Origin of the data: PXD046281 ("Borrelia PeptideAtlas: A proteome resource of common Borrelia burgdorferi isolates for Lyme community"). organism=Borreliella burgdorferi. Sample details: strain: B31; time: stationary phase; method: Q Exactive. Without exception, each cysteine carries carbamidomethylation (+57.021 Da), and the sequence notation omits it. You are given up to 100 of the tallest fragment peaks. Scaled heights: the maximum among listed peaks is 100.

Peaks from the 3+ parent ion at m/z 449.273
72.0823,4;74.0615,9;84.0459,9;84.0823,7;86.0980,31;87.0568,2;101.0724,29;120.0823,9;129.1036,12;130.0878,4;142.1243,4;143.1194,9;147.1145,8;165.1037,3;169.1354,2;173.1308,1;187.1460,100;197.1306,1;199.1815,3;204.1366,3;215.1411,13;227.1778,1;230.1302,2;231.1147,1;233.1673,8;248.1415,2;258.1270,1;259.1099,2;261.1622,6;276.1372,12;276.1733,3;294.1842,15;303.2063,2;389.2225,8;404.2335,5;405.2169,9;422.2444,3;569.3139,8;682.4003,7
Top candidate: unknown